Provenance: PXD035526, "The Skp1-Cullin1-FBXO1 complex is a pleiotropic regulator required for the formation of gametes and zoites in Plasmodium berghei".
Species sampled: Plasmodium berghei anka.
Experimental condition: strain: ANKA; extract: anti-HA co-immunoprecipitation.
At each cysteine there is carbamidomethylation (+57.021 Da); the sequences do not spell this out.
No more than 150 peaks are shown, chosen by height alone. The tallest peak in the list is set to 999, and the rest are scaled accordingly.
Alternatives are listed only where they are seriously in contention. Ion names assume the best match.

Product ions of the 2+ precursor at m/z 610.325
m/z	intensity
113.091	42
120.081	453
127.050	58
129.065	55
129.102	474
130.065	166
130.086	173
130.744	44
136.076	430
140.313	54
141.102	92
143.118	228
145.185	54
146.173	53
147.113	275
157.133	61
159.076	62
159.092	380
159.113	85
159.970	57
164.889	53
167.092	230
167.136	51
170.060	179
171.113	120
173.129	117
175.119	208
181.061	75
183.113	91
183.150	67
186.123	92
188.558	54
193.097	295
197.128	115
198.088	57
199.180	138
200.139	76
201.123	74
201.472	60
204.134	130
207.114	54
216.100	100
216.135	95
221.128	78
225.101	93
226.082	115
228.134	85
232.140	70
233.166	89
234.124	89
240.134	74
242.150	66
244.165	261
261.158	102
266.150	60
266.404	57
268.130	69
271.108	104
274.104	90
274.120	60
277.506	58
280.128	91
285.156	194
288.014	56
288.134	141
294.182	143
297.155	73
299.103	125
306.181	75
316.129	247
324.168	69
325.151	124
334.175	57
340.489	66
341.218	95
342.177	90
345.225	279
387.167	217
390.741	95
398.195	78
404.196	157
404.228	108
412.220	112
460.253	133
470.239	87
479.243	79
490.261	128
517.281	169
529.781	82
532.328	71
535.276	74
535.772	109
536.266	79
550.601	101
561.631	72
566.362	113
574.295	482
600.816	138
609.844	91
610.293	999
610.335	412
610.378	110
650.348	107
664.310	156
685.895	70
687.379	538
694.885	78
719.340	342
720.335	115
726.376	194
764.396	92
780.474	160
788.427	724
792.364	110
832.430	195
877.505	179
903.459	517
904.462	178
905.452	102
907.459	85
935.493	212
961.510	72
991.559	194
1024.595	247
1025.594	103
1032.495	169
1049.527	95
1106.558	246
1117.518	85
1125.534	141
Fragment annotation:
m/z 120.081: immonium F
m/z 143.118: a2
m/z 171.113: b2
m/z 175.119: y1
m/z 268.130: b3-NH3
m/z 285.156: b3
m/z 345.225: y3
m/z 460.253: y4
m/z 574.295: y5
m/z 687.379: y6
m/z 788.427: y7
m/z 935.493: y8
m/z 1106.558: y10
Match: LGNFTINN(+0.98)GIR
Probability correct: 0.99
Bond coverage: 9 of 10